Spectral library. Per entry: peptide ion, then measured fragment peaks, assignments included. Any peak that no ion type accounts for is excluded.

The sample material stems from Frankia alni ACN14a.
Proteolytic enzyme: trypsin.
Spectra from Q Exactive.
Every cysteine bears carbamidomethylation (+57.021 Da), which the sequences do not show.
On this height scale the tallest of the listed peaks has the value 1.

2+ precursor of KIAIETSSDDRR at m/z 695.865
1131.533 : 0.04 "y(10)-H2O+";
1060.516 : 0.21 "b(10)+";
1042.509 : 0.03 "b(10)-H2O+";
945.494 : 0.11 "b(9)+";
836.391 : 0.04 "y(7)+";
819.361 : 0.05 "y(7)-NH3+";
686.868 : 1.00 "p-H2O++";
631.819 : 0.23 "y(11)++";
622.818 : 0.09 "y(11)-H2O++";
575.279 : 0.18 "y(10)++";
555.350 : 0.04 "b(5)+";
446.247 : 0.12 "y(3)+";
428.237 : 0.13 "y(3)-H2O+";
426.305 : 0.09 "b(4)+";
398.311 : 0.04 "a(4)+";
331.221 : 0.51 "y(2)+";
185.128 : 0.08 "IA internal";
175.119 : 0.73 "y(1)+";
157.133 : 0.03 "IA-CO internal";
157.109 : 0.03 "y(1)-H2O+";
112.087 : 0.07 "immonium R-NH3"
Conf.: very strong, 99%

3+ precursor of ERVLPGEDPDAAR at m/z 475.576
896.446 : 0.28 "b(8)+";
830.365 : 0.09 "y(8)+";
781.419 : 0.20 "b(7)+";
753.424 : 0.08 "a(7)+";
652.380 : 0.28 "b(6)+";
644.303 : 0.15 "y(6)+";
529.273 : 1.00 "y(5)+";
498.304 : 0.68 "b(4)+";
480.293 : 0.06 "b(4)-H2O+";
470.310 : 0.19 "a(4)+";
432.221 : 0.46 "y(4)+";
399.152 : 0.35 "PGED internal";
385.217 : 0.12 "b(3)+";
357.224 : 0.06 "a(3)+";
317.193 : 0.47 "y(3)+";
286.150 : 0.07 "b(2)+";
284.125 : 0.20 "PGE internal";
269.124 : 0.07 "b(2)-NH3+";
265.140 : 0.68 "y(5)++";
246.156 : 0.08 "y(2)+";
213.087 : 0.06 "DP internal";
185.091 : 0.10 "DP-CO internal";
175.119 : 0.43 "y(1)+";
158.093 : 0.09 "y(1)-NH3+";
155.082 : 0.20 "PG internal";
127.087 : 0.13 "PG-CO internal";
112.087 : 0.06 "immonium R-NH3";
102.055 : 0.17 "a(1)+"
Conf.: very strong, 99%

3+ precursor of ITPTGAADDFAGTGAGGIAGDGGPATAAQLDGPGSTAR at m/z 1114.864
1769.859 : 0.15 "y(20)+";
1698.812 : 0.23 "y(19)+";
1641.765 : 0.04 "y(18)+";
1573.731 : 0.05 "b(18)+";
1555.734 : 0.03 "b(18)-H2O+";
1526.755 : 0.18 "y(17)+";
1469.722 : 0.08 "y(16)+";
1460.670 : 0.12 "b(17)+";
1412.708 : 0.34 "y(15)+";
1346.613 : 0.04 "b(15)+";
1328.636 : 0.03 "b(15)-H2O+";
1244.623 : 0.32 "y(13)+";
1218.551 : 0.09 "b(13)+";
1200.558 : 0.09 "b(13)-H2O+";
1143.576 : 0.52 "y(12)+";
1126.561 : 0.04 "y(12)-NH3+";
1072.540 : 0.55 "y(11)+";
1060.494 : 0.16 "b(11)+";
1054.509 : 0.07 "y(11)-H2O+";
1042.483 : 0.04 "b(11)-H2O+";
1001.504 : 0.37 "y(10)+";
989.452 : 0.09 "b(10)+";
984.473 : 0.08 "y(10)-NH3+";
983.478 : 0.07 "y(10)-H2O+";
971.461 : 0.04 "b(10)-H2O+";
885.429 : 0.07 "y(20)++";
873.440 : 0.40 "y(9)+";
760.359 : 0.52 "y(8)+";
706.863 : 0.13 "y(15)++";
697.851 : 0.03 "y(15)-H2O++";
645.332 : 1.00 "y(7)+";
612.329 : 0.03 "b(7)+";
588.309 : 0.22 "y(6)+";
541.295 : 0.03 "b(6)+";
540.276 : 0.03 "PATAAQ internal";
513.229 : 0.07 "PTGAAD internal";
434.236 : 0.07 "y(4)+";
398.206 : 0.03 "PTGAA internal";
347.201 : 0.10 "y(3)+";
341.183 : 0.03 "PATA internal";
327.165 : 0.04 "PTGA internal";
246.155 : 0.04 "y(2)+"
Conf.: very strong, 99%

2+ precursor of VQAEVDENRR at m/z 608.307
1041.483 : 0.08 "b(9)+";
988.479 : 0.11 "y(8)+";
971.453 : 0.63 "y(8)-NH3+";
970.463 : 0.11 "y(8)-H2O+";
900.424 : 0.21 "y(7)-NH3+";
771.378 : 0.10 "y(6)-NH3+";
689.329 : 0.06 "y(5)+";
672.313 : 0.25 "y(5)-NH3+";
642.305 : 0.07 "b(6)+";
599.795 : 0.21 "p-NH3++";
599.301 : 0.23 "p-H2O++";
574.308 : 0.45 "y(4)+";
558.770 : 0.29 "y(9)++";
557.280 : 0.08 "y(4)-NH3+";
550.258 : 0.10 "y(9)-NH3++";
549.770 : 0.09 "y(9)-H2O++";
494.745 : 0.36 "y(8)++";
445.258 : 0.07 "y(3)+";
428.216 : 0.11 "b(4)+";
394.703 : 0.31 "y(6)++";
329.145 : 0.05 "QAE internal";
299.170 : 0.22 "b(3)+";
228.134 : 1.00 "b(2)+";
211.107 : 0.31 "b(2)-NH3+";
200.139 : 0.11 "a(2)+";
175.119 : 0.73 "y(1)+";
112.087 : 0.21 "immonium R-NH3"
Conf.: very strong, 99%